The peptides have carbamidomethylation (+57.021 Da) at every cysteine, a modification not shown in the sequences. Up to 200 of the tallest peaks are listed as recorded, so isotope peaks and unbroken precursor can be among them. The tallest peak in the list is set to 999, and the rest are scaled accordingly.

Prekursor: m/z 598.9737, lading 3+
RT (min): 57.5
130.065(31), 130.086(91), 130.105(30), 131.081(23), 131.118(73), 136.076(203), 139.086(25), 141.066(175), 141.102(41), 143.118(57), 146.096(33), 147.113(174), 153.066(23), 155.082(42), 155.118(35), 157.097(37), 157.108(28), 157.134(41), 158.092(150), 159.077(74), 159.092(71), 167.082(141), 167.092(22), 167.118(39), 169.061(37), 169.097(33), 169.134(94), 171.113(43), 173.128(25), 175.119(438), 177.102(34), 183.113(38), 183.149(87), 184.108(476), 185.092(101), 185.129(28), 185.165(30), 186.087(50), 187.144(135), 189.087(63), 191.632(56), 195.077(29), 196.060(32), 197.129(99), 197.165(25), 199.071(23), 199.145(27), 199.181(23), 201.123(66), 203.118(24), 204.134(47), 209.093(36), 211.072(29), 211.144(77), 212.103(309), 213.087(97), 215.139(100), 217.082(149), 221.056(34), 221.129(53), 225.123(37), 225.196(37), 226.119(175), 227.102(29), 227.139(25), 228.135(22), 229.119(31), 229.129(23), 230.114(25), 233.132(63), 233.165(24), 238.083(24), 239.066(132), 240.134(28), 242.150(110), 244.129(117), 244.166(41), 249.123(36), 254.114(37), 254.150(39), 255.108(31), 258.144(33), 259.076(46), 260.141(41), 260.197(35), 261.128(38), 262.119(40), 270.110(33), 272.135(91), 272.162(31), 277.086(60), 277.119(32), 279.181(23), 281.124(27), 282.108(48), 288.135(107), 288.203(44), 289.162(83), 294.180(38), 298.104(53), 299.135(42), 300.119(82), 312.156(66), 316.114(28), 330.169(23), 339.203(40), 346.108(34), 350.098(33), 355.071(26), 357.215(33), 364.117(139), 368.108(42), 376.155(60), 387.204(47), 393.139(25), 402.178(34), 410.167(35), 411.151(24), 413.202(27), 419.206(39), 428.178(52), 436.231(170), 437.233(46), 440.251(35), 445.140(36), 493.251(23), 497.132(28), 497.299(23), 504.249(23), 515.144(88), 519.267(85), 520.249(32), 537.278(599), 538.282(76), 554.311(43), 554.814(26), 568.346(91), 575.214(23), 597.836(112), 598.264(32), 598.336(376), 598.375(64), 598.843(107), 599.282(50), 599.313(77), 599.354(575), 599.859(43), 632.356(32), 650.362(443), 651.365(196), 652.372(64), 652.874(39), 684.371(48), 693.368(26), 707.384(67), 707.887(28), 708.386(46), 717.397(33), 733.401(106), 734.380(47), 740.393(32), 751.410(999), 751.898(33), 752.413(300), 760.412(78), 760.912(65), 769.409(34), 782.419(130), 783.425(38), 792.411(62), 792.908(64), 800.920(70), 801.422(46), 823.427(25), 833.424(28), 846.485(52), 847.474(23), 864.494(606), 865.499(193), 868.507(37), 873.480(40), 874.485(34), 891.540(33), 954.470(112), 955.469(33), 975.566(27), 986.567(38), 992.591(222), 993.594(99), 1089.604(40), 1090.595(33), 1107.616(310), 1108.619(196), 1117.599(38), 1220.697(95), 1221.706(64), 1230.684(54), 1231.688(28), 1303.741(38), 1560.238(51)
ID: [+42.0106]-NASEMIDKLTLTFNR (near certain)
Theoretical neutral mass: 1793.8982 Da
Precursor mass error: +0.6 ppm
Order taken from the database: N1-M5
What each peak is: y6 at 751.410; y7 at 864.494; y4 at 537.278; y5 at 650.362; y1 at 175.119; y9 at 1107.616; y6 13C at 752.413; y8 at 992.591; y9 13C at 1108.619; y5 13C at 651.365; y7 13C at 865.499; internal AS-18 at 141.066; y3 at 436.231; y1-17 at 158.092; internal SE at 217.082; internal LT-28 at 187.144; internal DK at 244.129; y6-18 at 733.401; internal LT at 215.139; y8 13C at 993.594; internal LT-18 at 197.129; y10 at 1220.697; y2-17 at 272.135; y4-18 at 519.267; y2 at 289.162; y4 13C at 538.282; internal AS at 159.077; internal ID-28 at 201.123; y5 13C2 at 652.372; y10 13C at 1221.706; internal SE-28 at 189.087; internal TF-28 at 221.129; b3-17 at 298.104; y7-18 at 846.485; y6-17 at 734.380; y3 13C at 437.233; y9^2 at 554.311; y4-18^2 at 260.141; y9-18 at 1089.604; internal FN at 262.119; y3-17 at 419.206; internal TF at 249.123; internal IDK at 357.215; y5-18 at 632.356; y4-17 at 520.249; internal ID at 229.119; b2-17 at 211.072; y1-18 at 157.108; y8-17 at 975.566; y9^2 13C at 554.814; internal AS-28 at 131.081; y7-17 at 847.474; b5 at 575.214; internal SE-18 at 199.071

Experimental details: organism=Homo sapiens. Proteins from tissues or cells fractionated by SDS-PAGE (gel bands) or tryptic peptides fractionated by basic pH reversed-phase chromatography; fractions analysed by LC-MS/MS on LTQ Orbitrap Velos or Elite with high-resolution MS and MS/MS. Peptides were generated by digestion with trypsin. The data were collected using HCD fragmentation.